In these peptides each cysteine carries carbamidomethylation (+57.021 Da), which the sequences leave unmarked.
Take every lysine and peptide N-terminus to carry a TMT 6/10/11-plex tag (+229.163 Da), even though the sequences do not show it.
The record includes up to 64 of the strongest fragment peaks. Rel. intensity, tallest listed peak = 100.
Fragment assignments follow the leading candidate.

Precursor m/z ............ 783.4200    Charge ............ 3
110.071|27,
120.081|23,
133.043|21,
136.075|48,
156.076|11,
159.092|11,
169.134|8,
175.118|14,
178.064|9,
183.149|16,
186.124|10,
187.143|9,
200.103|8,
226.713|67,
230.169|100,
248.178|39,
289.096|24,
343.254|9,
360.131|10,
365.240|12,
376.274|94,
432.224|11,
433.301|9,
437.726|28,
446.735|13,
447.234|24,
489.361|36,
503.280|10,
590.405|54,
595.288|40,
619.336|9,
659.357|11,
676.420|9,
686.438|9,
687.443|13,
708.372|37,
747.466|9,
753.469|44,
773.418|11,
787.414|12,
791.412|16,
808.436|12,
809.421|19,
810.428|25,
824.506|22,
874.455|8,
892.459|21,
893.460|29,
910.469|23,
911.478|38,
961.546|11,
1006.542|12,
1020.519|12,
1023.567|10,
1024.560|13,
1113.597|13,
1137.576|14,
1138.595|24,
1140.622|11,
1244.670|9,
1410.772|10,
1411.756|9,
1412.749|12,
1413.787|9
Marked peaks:
133.04	Imm-C(cam)
136.08	Imm-Y
230.17	intact tag
360.13	internal CQA
376.27	y1
432.22	b2
489.36	y2
590.41	y3
595.29	b3
708.37	b4
753.47	y4
791.41	b5-18
809.42	b5
824.51	y5
892.46	b6-18
910.47	b6
Best hit: DSYITTLNVCQAYTLK (0.99)
Calculated mass: 2347.2499 Da; Precursor error: -5.0 ppm; Intensity explained: 45%; Order taken from the database: D1-S2, L7-Q11

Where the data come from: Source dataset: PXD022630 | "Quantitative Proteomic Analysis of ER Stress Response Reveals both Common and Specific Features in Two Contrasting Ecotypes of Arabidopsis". Species sampled: Arabidopsis thaliana. Sample conditions: material: whole seedlings. Digested with trypsin. The spectra come from Q Exactive, and fragmentation was by HCD.